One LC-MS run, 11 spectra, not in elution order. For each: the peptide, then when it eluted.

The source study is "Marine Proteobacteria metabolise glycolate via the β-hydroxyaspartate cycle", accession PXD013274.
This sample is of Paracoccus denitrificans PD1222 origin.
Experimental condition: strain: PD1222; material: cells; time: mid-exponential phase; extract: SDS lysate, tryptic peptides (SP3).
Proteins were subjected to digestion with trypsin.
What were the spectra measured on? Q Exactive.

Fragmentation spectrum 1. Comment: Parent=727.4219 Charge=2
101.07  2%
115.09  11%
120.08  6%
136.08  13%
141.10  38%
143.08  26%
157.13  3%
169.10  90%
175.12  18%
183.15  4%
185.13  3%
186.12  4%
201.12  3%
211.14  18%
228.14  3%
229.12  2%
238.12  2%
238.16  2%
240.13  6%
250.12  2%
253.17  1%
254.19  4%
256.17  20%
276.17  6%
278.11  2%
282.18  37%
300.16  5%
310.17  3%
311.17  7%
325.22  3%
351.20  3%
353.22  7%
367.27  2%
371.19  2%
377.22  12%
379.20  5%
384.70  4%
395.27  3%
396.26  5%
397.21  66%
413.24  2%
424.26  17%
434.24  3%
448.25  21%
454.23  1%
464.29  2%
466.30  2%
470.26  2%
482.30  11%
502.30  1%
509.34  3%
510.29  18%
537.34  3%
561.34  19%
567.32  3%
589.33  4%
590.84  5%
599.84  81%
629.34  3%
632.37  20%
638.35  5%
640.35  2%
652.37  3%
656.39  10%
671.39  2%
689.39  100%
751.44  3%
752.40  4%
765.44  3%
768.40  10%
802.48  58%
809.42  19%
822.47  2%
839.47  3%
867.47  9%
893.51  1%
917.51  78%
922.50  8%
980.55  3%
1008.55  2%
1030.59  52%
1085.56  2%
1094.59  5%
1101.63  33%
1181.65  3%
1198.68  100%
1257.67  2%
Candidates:
  AALPALDLGALATTR (99%)
Peak labels: 115.09: a2, 141.10: PA-CO internal, 143.08: b2, 157.13: AL-CO internal, 169.10: PA internal, 175.12: y1, 183.15: LP-CO internal, 185.13: AL internal, 201.12: LD-CO internal, 211.14: LP internal, 229.12: LD internal, 238.16: b3-H2O, 256.17: b3, 276.17: y2, 282.18: ALP internal, 300.16: ALD internal, 325.22: a4, 353.22: b4, 377.22: y3, 395.27: LPAL internal, 396.26: a5, 397.21: PALD internal, 413.24: ALDL internal, 424.26: b5, 448.25: y4, 509.34: a6, 510.29: PALDL internal, 537.34: b6, 561.34: y5, 567.32: PALDLG internal, 590.84: y12-H2O++, 599.84: y12++, 632.37: y6, 652.37: b7, 656.39: y13++, 671.39: y7-H2O, 689.39: y7, 802.48: y8, 822.47: b9, 893.51: b10, 917.51: y9, 1030.59: y10, 1101.63: y11, 1181.65: y12-NH3, 1198.68: y12
Likely also present: IRPDSAQVLNYLGYSLVDR (3+, m/z 727.06): 502.30: y4, 589.33: y5, 640.35: b6, 752.40: y6, 768.40: b7, 809.42: y7, 867.47: b8, 922.50: y8, 980.55: b9, 1085.56: y9, 1094.59: b10, 1257.67: b11
RT (min): 100.7

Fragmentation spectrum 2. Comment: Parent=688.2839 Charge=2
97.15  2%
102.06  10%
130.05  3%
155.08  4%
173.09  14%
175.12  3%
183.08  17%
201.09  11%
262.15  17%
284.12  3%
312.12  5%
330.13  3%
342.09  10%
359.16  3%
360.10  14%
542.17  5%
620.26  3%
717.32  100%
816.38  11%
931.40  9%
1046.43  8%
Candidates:
  EAEDDVPNEDSR (99%)
Peak labels: 102.06: a1, 173.09: a2, 175.12: y1, 183.08: b2-H2O, 201.09: b2, 262.15: y2, 312.12: b3-H2O, 330.13: b3, 342.09: EDD-H2O internal, 359.16: y6++, 360.10: EDD internal, 542.17: b5-H2O, 620.26: y5, 717.32: y6, 816.38: y7, 931.40: y8, 1046.43: y9
RT (min): 14.8

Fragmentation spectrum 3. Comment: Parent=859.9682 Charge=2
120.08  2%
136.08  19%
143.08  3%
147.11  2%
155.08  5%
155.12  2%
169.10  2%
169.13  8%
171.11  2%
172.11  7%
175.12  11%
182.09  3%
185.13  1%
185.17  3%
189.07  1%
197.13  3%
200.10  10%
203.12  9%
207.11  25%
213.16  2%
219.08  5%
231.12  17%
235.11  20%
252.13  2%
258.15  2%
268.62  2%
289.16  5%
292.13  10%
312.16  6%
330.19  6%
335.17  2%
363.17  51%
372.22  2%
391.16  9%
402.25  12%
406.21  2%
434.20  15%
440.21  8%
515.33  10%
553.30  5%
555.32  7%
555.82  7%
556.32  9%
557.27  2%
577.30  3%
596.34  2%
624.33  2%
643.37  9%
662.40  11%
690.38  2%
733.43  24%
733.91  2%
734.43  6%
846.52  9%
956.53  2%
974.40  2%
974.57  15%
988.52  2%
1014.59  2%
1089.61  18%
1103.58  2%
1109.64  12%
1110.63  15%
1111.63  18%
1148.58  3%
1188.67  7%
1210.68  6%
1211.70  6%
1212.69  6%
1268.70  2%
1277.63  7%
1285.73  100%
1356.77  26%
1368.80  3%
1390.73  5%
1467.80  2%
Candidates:
  AYQAPVDQIAFILNR (99%)
Peak labels: 120.08: F immonium, 136.08: Y immonium, 169.10: AP internal, 169.13: PV-CO internal, 172.11: QA-CO internal, 175.12: y1, 185.13: IA internal, 197.13: PV internal, 200.10: QA internal, 207.11: a2, 235.11: b2, 289.16: y2, 292.13: YQ internal, 312.16: PVD internal, 335.17: a3, 363.17: b3, 402.25: y3, 406.21: a4, 434.20: b4, 440.21: PVDQ internal, 515.33: y4, 553.30: PVDQI internal, 624.33: PVDQIA internal, 643.37: y11++, 662.40: y5, 733.43: y6, 733.91: y13-H2O++, 846.52: y7, 974.57: y8, 1089.61: y9, 1188.67: y10, 1268.70: y11-NH3, 1285.73: y11, 1356.77: y12, 1467.80: y13-NH3
RT (min): 108.5

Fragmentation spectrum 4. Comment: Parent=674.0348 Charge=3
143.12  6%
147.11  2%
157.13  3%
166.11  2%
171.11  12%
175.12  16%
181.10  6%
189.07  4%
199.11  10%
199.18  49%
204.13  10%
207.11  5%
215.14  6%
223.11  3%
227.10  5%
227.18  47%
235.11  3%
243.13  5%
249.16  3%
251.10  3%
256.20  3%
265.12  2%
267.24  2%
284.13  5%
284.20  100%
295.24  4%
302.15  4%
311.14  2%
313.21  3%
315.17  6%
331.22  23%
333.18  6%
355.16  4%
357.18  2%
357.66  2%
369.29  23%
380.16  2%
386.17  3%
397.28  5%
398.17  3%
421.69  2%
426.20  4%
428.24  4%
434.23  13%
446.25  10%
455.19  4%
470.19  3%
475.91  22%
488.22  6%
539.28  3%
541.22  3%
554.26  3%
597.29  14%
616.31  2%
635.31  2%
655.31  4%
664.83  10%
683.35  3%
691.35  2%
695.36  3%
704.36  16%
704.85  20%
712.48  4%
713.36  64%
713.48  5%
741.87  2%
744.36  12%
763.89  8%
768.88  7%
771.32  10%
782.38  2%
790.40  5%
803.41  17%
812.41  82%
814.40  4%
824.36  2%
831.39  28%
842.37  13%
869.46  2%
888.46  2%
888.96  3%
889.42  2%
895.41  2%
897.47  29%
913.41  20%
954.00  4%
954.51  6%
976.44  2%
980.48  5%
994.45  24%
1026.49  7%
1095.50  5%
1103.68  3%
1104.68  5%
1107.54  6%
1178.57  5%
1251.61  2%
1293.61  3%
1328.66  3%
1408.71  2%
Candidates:
  ILGLPTPPMEVTPLDDRR (99%)
Peak labels: 143.12: LG-CO internal, 166.11: y2++, 171.11: LG internal, 175.12: y1, 181.10: PT-H2O internal, 199.11: PT internal, 199.18: a2, 227.18: b2, 256.20: a3, 284.20: b3, 313.21: y2-H2O, 331.22: y2, 369.29: a4, 397.28: b4, 428.24: y3-H2O, 446.25: y3, 455.19: PPME internal, 554.26: PPMEV internal, 616.31: y10++, 655.31: PPMEVT internal, 664.83: y11++, 704.36: y12-H2O++, 704.85: y12-NH3++, 713.36: y12++, 763.89: y13++, 803.41: y14-H2O++, 812.41: y14++, 888.46: y16-H2O++, 888.96: y16-NH3++, 897.47: y16++, 954.00: y17++, 954.51: y8-NH3, 1328.66: y11
Likely also present: MGLADPEGAALYSFYTEGK (3+, m/z 673.98): 147.11: y1, 189.07: b2, 204.13: y2, 302.15: b3, 333.18: y3, 434.23: y4, 488.22: b5, 597.29: y5, 744.36: y6, 831.39: y7, 842.37: b9, 913.41: b10, 994.45: y8, 1026.49: b11, 1107.54: y9, 1178.57: y10
RT (min): 99.5

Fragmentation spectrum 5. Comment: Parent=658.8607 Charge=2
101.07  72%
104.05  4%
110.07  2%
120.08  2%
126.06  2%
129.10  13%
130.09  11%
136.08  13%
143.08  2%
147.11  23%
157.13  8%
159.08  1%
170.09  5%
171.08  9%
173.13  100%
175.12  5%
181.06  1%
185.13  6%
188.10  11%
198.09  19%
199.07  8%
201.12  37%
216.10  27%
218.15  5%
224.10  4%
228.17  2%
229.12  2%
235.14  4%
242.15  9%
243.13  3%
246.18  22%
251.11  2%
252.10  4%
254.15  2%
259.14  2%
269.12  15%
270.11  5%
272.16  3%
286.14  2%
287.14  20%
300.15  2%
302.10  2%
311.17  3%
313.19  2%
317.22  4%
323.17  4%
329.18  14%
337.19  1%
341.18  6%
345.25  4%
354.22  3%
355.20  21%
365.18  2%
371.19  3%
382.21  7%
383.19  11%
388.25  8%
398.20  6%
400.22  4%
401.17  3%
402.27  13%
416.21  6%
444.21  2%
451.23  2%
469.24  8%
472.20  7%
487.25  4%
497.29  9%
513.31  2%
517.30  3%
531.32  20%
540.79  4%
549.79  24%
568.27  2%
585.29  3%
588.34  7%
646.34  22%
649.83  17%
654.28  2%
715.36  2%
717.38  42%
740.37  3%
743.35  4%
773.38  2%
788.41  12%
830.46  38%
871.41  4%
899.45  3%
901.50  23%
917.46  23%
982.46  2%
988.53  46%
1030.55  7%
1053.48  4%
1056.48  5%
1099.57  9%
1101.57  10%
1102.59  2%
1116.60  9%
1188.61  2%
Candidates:
  SLQSALADEGVVK (90%)
Peak labels: 101.07: Q immonium, 129.10: y1-H2O, 130.09: y1-NH3, 147.11: y1, 157.13: AL-CO internal, 159.08: SA internal, 173.13: a2, 185.13: AL internal, 188.10: QS-CO internal, 198.09: QS-H2O internal, 201.12: b2, 216.10: QS internal, 228.17: y2-H2O, 242.15: LQ internal, 246.18: y2, 254.15: SAL-H2O internal, 269.12: QSA-H2O internal, 272.16: SAL internal, 286.14: EGV internal, 287.14: QSA internal, 300.15: LAD internal, 302.10: DEG internal, 311.17: b3-H2O, 329.18: b3, 345.25: y3, 371.19: ALAD internal, 398.20: b4-H2O, 400.22: LQSA internal, 401.17: DEGV internal, 402.27: y4, 416.21: b4, 469.24: b5-H2O, 487.25: b5, 513.31: y5-H2O, 531.32: y5, 549.79: y11-H2O++, 646.34: y6, 717.38: y7, 830.46: y8, 901.50: y9, 988.53: y10, 1099.57: y11-NH3, 1116.60: y11
RT (min): 58.5

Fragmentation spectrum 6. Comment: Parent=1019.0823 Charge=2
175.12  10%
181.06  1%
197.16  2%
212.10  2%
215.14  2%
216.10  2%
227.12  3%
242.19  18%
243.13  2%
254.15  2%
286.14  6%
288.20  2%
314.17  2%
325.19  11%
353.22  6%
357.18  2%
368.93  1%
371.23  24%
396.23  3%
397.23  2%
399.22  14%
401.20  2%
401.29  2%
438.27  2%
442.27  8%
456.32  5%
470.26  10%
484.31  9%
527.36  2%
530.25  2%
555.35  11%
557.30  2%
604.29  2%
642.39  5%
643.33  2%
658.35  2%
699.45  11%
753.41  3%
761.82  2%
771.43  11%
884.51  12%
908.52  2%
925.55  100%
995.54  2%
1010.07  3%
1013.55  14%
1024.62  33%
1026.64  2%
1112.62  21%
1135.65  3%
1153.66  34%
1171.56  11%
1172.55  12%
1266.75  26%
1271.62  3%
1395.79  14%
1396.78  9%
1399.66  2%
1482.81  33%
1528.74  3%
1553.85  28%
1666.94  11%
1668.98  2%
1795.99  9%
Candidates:
  LKEIASELEVPEGAGLIIR (99%)
Peak labels: 175.12: y1, 215.14: EI-CO internal, 242.19: b2, 243.13: EI internal, 288.20: y2, 314.17: EIA internal, 353.22: b3-H2O, 371.23: b3, 401.20: EIAS internal, 401.29: y3, 442.27: KEIA internal, 456.32: a4, 484.31: b4, 527.36: a5, 555.35: b5, 642.39: b6, 699.45: y7, 753.41: b7-H2O, 771.43: b7, 884.51: b8, 908.52: y9-NH3, 925.55: y9, 995.54: b9-H2O, 1010.07: p-H2O++, 1013.55: b9, 1024.62: y10, 1112.62: b10, 1135.65: y11-H2O, 1153.66: y11, 1266.75: y12, 1395.79: y13, 1482.81: y14, 1553.85: y15, 1666.94: y16, 1795.99: y17
RT (min): 91.3

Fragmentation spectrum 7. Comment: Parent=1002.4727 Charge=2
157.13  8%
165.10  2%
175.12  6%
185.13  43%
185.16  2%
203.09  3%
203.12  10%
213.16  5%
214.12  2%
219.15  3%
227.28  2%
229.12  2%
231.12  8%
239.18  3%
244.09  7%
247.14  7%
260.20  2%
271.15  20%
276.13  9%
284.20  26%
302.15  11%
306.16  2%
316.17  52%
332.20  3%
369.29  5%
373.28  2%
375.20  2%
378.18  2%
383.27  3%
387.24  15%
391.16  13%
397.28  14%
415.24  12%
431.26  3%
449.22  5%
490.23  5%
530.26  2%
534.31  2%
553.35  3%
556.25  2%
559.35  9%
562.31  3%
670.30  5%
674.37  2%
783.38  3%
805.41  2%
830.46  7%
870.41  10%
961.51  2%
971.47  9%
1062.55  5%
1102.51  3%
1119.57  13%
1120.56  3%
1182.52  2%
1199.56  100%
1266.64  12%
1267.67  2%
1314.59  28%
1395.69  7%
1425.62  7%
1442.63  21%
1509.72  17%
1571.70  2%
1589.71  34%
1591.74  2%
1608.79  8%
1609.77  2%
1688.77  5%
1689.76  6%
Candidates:
  IAMVFQDPMTSLNSYMR (99%)
Peak labels: 157.13: a2, 175.12: y1, 185.13: b2, 203.09: AM internal, 203.12: MV-CO internal, 219.15: VF-CO internal, 231.12: MV internal, 244.09: QD internal, 247.14: VF internal, 276.13: FQ internal, 302.15: AMV internal, 306.16: y2, 316.17: b3, 375.20: VFQ internal, 387.24: a4, 391.16: FQD internal, 415.24: b4, 449.22: AMVF internal, 534.31: a5, 556.25: y4, 562.31: b5, 670.30: y5, 783.38: y6, 805.41: b7, 870.41: y7, 971.47: y8, 1102.51: y9, 1182.52: y10-NH3, 1199.56: y10, 1314.59: y11, 1425.62: y12-NH3, 1442.63: y12, 1571.70: y13-H2O, 1589.71: y13, 1688.77: y14, 1689.76: y14 M+1
Likely also present: LAVLVNEFGTMGVDGEILK (2+, m/z 1003.04): 260.20: y2, 284.20: b3, 373.28: y3, 397.28: b4, 559.35: y5, 1062.55: y10, 1119.57: y11, 1266.64: y12, 1395.69: y13, 1509.72: y14, 1608.79: y15
RT (min): 113.1

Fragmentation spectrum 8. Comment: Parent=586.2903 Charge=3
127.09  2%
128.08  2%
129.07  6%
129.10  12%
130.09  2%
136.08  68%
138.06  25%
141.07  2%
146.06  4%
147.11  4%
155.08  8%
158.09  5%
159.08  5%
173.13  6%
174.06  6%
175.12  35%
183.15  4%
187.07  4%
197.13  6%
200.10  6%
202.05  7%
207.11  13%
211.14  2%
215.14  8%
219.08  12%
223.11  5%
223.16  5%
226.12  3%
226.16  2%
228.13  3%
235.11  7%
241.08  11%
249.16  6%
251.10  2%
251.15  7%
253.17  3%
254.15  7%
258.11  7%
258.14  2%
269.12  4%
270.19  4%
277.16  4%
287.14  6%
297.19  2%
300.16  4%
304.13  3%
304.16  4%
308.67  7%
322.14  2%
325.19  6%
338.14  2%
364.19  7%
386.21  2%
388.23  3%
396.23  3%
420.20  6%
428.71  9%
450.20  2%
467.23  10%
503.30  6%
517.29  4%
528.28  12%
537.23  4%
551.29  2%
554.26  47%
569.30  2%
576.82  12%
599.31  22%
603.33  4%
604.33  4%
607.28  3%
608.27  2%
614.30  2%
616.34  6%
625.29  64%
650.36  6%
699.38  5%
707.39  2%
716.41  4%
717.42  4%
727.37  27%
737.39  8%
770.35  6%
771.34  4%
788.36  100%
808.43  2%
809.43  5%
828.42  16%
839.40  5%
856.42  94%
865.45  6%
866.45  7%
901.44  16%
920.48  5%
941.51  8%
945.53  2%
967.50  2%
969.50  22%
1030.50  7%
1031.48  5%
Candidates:
  LREEAQEIYASYER (99%)
Peak labels: 127.09: b2-NH3++, 136.08: Y immonium, 141.07: AS-H2O internal, 158.09: y1-NH3, 159.08: AS internal, 175.12: y1, 200.10: AQ internal, 207.11: YA-CO internal, 223.11: SY-CO internal, 235.11: YA internal, 249.16: IY-CO internal, 251.10: SY internal, 253.17: b2-NH3, 258.11: QE internal, 270.19: b2, 277.16: IY internal, 287.14: y2-NH3, 300.16: b5++, 304.13: YAS-H2O internal, 304.16: y2, 322.14: YAS internal, 364.19: b6++, 420.20: b7-NH3++, 428.71: b7++, 450.20: y3-NH3, 467.23: y3, 528.28: b4, 537.23: y4-NH3, 554.26: y4, 599.31: b5, 607.28: y5-H2O, 608.27: y5-NH3, 625.29: y5, 699.38: a6, 727.37: b6, 770.35: y6-H2O, 788.36: y6, 828.42: a7, 839.40: b7-NH3, 856.42: b7, 901.44: y7, 941.51: a8, 969.50: b8
RT (min): 43.7

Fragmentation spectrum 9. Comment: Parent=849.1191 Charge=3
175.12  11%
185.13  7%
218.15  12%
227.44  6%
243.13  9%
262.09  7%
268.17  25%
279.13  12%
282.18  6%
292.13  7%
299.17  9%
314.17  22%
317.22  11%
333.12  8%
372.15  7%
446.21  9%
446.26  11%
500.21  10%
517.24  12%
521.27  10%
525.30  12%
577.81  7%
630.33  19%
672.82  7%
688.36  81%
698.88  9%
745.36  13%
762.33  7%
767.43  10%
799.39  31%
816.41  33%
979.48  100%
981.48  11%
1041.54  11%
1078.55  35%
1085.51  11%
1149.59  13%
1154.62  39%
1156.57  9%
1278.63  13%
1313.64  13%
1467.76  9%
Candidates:
  ALNM[+15.9949]ALDKPALIEAVYQGNAEVAK (99%)
Peak labels: 185.13: b2, 218.15: y2, 243.13: IE internal, 262.09: NM[+15.9949] internal, 282.18: PAL internal, 292.13: YQ internal, 299.17: b3, 314.17: IEA internal, 317.22: y3, 333.12: NM[+15.9949]A internal, 446.21: b4, 446.26: y4, 500.21: b5-NH3, 517.24: b5, 521.27: b10++, 577.81: b11++, 630.33: b6, 688.36: y7, 698.88: b13++, 745.36: b7, 799.39: y8-NH3, 816.41: y8, 979.48: y9, 1041.54: b10, 1078.55: y10, 1149.59: y11, 1154.62: b11, 1278.63: y12
RT (min): 84.1

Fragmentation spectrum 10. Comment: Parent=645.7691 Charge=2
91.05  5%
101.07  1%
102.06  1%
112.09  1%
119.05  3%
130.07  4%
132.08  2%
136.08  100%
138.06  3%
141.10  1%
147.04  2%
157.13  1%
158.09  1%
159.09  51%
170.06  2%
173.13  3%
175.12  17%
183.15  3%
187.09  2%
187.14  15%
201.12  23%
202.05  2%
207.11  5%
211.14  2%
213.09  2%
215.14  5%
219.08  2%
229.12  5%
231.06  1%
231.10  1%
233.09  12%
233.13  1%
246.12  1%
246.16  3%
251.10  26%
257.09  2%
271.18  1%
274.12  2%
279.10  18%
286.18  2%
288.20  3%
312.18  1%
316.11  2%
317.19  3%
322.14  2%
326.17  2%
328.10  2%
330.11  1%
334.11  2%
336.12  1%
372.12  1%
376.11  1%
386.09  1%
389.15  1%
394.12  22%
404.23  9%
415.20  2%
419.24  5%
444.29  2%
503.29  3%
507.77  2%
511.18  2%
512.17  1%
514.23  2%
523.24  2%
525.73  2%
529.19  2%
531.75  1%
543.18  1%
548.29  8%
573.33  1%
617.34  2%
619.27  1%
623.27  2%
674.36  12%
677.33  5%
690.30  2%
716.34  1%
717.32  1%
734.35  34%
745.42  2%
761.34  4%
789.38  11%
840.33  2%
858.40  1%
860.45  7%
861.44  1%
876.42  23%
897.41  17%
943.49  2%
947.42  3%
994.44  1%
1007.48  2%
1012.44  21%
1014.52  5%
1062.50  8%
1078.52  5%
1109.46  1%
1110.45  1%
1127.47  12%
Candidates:
  YDDYGEEMLR (99%)
Peak labels: 102.06: E immonium, 112.09: R-NH3 immonium, 136.08: Y immonium, 158.09: y1-NH3, 175.12: y1, 231.06: DD internal, 251.10: a2, 271.18: y2-NH3, 279.10: b2, 288.20: y2, 316.11: GEE internal, 336.12: DYG internal, 376.11: b3-H2O, 394.12: b3, 419.24: y3, 548.29: y4, 677.33: y5, 716.34: y6-H2O, 717.32: y6-NH3, 734.35: y6, 897.41: y7, 994.44: y8-H2O, 1012.44: y8, 1109.46: y9-H2O, 1110.45: y9-H2O M+1, 1127.47: y9
RT (min): 48.4

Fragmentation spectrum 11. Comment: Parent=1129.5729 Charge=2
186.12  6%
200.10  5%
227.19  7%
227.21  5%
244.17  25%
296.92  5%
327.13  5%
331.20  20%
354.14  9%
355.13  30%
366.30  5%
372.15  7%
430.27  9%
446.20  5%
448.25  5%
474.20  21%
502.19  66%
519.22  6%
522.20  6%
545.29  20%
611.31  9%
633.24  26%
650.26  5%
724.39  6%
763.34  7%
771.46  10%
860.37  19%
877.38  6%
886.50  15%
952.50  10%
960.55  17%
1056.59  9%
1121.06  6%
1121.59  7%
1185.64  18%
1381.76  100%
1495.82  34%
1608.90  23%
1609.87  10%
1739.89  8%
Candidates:
  QAGDFMLNPVEAVDLIDVSPK (99%)
Peak labels: 200.10: b2, 244.17: y2, 331.20: y3, 354.14: b4-H2O, 355.13: b4-NH3, 372.15: b4, 430.27: y4, 502.19: b5-NH3, 519.22: b5, 545.29: y5, 633.24: b6-NH3, 650.26: b6, 763.34: b7, 771.46: y7, 860.37: b8-NH3, 877.38: b8, 886.50: y8, 1056.59: y10, 1121.06: p-NH3++, 1185.64: y11, 1381.76: y13, 1495.82: y14, 1608.90: y15
RT (min): 131.2